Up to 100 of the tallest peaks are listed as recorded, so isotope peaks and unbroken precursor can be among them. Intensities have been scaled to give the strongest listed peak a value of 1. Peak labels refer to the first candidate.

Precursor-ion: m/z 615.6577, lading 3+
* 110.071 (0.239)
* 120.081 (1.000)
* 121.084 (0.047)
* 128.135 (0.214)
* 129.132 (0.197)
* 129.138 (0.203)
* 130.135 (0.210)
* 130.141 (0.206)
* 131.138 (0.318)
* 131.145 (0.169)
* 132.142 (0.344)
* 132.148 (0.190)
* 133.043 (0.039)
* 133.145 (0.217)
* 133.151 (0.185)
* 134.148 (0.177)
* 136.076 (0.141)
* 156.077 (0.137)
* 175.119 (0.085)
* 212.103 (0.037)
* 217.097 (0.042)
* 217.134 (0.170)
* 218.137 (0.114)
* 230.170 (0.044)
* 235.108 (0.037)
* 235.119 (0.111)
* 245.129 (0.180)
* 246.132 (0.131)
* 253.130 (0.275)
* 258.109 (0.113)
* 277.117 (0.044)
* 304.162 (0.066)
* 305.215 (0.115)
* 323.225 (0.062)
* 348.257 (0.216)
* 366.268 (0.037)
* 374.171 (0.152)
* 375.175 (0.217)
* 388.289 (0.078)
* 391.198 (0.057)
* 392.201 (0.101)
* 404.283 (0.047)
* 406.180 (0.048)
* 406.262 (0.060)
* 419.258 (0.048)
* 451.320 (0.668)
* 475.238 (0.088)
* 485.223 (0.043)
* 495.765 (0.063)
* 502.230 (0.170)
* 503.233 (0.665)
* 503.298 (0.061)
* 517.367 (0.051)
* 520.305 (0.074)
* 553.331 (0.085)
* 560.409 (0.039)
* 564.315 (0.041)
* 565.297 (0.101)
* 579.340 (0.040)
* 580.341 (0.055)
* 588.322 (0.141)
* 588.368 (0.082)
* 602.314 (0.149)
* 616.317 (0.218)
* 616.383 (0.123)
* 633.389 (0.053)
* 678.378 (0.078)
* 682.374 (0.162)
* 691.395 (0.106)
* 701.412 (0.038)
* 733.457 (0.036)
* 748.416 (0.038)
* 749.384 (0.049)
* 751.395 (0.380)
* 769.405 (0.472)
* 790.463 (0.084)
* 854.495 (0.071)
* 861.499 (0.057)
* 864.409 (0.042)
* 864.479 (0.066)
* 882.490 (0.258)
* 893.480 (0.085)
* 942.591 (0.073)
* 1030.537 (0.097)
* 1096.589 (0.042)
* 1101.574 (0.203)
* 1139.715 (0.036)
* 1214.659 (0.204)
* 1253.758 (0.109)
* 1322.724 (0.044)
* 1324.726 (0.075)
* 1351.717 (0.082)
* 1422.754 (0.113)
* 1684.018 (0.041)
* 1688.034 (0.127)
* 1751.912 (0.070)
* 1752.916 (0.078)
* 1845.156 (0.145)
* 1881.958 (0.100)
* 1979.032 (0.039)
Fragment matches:
451.320  y1 +K(+304.21)
602.314  y2 +C(+47.98)
749.384  y3 +F
864.409  y4 +D
406.262  b1 +(+304.21)-T
553.331  b2 +F
682.374  b3 +E
769.405  b4 +S
882.490  b5 +L
1096.589  b7 +VD
751.395  b4-H2O
864.479  b5-H2O
854.495  a5
120.081  imm. F
305.215  whole tag
128.135  tag reporter
129.132  tag reporter
129.138  tag reporter
130.135  tag reporter
130.141  tag reporter
131.138  tag reporter
131.145  tag reporter
132.142  tag reporter
132.148  tag reporter
133.145  tag reporter
133.151  tag reporter
134.148  tag reporter
121.084  imm. F 13C
Peptide call: (+304.21)-TFESLVDFC(+47.98)K(+304.21) (90%)
Mods: a TMTpro tag on the N-terminus, trioxidation on C9 and a TMTpro tag on K10; Theoretical neutral mass: 1843.9523 Da; Precursor error: -0.6 ppm; Intensity explained: 46%; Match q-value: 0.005; Precursor neutral mass: 1843.951 Da; Residues the ladder does not order: none

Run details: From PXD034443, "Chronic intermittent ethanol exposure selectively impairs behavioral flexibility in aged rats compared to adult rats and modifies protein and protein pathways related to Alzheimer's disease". Origin (species): Rattus norvegicus. Sample conditions: material: hippocampus; time: aged (70 weeks old at start); tmt mix: ethanol gavage and water gavage rats; fraction: 4. Protease: trypsin. For these measurements the instrument was Q Exactive HF.